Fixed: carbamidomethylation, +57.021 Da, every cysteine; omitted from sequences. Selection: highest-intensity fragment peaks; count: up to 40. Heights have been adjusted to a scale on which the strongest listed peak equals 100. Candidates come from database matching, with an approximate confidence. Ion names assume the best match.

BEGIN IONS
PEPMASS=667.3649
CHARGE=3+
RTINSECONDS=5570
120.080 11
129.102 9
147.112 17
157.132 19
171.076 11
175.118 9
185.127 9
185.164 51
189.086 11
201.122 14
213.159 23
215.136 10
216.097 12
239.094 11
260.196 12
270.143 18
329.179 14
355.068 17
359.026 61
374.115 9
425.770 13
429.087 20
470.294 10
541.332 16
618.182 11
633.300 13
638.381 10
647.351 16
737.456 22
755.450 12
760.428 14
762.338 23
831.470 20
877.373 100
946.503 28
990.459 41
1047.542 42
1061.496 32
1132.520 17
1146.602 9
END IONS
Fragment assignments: 147.112 [y1] | 260.196 [y2] | 633.300 [y5] | 762.338 [y6] | 877.373 [y7] | 990.459 [y8] | 1061.496 [y9] | 1132.520 [y10] | 213.159 [b2] | 541.332 [b5] | 129.102 [y1-H2O] | 737.456 [b7-H2O] | 185.164 [a2] | 157.132 [internal-LA-CO] | 185.127 [internal-LA] | 201.122 [internal-IS] | 215.136 [internal-LT] | 216.097 [internal-SQ] | 329.179 [internal-ISQ] | 374.115 [internal-EDE]
ID: VISQLLTLAAIDEDEEIK
P(correct): 0.99
Mods: none; Formula: C88H150N20O32; Measured neutral mass: 1999.073 Da; Order not shown by the fragments: V1-I2, S3-L5, L6-L8, D14-E16

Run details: The sample is from Marchantia polymorpha. Recorded for this sample: run type: fraction series; material: thallus with rhizoids; pooled conditions: Tak-1, Tak-2, Mpfer-1, Mpmri-1; extract: strong cation exchange fractionation; fraction: SCX fraction 6. The proteins underwent trypsin digestion. Recorded with HCD fragmentation (instrument: Q Exactive Plus).